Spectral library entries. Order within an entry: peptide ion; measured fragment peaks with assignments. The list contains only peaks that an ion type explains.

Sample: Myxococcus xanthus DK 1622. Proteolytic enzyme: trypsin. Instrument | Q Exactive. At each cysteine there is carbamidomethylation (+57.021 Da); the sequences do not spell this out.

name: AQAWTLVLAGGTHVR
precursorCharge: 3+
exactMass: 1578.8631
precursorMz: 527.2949
mass_to_charge: [110.072, 159.092, 172.108, 175.119, 183.076, 185.129, 185.165, 187.144, 197.128, 200.103, 213.160, 215.139, 230.130, 258.123, 271.140, 284.197, 313.673, 314.207, 341.161, 349.190, 359.171, 405.733, 569.314, 626.337, 697.373, 810.458, 909.527, 1022.612, 1123.663]
int: [22.7, 21.1, 7.8, 31.6, 50.0, 8.5, 17.4, 20.2, 9.6, 86.0, 14.5, 29.3, 8.2, 17.4, 24.8, 7.7, 11.8, 13.2, 19.7, 11.7, 18.9, 9.1, 13.2, 82.4, 100.0, 83.3, 39.3, 17.6, 11.4]
ann: ["Imm-H", "Imm-W", "a2", "y1", "b2-NH3", "internal LA", "internal LV-CO", "internal TL-CO", "internal TL-H2O", "b2", "internal LV", "internal TL", "internal AW-CO", "internal AW", "b3", "internal VLA", "y6^2", "internal TLV", "internal AWT-H2O", "y7^2", "internal AWT", "y8^2", "y5", "y6", "y7", "y8", "y9", "y10", "y11"]
ID confidence: secure